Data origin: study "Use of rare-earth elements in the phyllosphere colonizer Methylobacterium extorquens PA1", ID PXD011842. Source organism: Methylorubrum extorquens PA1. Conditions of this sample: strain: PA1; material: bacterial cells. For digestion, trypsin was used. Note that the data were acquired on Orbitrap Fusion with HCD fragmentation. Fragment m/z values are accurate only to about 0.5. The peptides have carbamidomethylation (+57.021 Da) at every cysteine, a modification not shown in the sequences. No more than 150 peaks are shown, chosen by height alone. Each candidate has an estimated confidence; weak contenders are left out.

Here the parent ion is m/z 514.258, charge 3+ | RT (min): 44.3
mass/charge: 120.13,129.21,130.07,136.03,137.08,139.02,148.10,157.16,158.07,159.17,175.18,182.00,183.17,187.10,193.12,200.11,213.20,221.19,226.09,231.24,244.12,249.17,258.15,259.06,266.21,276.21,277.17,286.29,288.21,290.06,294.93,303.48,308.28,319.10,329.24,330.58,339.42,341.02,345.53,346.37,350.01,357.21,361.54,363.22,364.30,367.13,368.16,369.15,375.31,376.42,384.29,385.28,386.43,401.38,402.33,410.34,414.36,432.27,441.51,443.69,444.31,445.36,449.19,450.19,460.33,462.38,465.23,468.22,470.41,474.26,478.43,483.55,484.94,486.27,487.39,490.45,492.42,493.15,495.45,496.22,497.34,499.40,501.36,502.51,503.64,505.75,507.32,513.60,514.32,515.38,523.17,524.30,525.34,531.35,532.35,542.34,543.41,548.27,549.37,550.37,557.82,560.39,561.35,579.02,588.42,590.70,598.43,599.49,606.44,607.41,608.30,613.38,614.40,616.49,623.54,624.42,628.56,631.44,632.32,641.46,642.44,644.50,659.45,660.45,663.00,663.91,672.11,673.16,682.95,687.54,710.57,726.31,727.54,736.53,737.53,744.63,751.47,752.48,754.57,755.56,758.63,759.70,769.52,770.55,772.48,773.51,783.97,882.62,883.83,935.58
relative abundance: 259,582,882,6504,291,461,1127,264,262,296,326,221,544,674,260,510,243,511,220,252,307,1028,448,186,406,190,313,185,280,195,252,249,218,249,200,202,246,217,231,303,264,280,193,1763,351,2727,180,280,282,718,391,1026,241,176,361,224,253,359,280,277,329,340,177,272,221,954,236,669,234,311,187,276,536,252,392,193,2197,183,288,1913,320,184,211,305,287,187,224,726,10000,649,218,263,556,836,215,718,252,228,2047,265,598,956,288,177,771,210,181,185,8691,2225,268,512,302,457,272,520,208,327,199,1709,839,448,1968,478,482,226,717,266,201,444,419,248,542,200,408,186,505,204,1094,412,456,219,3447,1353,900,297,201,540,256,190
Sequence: QSGETGVLYGSVSTR
Confidence: secure
Mods: none
Monoisotopic mass: 1539.7529 Da
Cleavages seen: 9 of 14
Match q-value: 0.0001
From protein: Large ribosomal subunit protein bL9 (rplI, A9W8G1)
Location: 82-96
Organism: Methylorubrum extorquens
Residues whose order the peaks leave open: Q1-E4, T5-G6, S13-T14
Explained peaks:
136.03 Imm-Y
175.18 y1+
363.22 y3+
364.30 y3+ M+1
376.42 y7-H2O++
385.28 y7++ or b4-NH3+
402.33 b4+
462.38 y4+
531.35 y5-H2O+ or b11-H2O++
542.34 b6-H2O+
543.41 b6-H2O+ M+1
549.37 y5+
550.37 y5+ M+1
560.39 b6+
561.35 b6+ M+1
588.42 y6-H2O+
606.44 y6+
607.41 y6+ M+1
659.45 b7+
660.45 b7+ M+1
769.52 y7+
770.55 y7+ M+1
772.48 b8+
773.51 b8+ M+1
882.62 y8+
935.58 b9+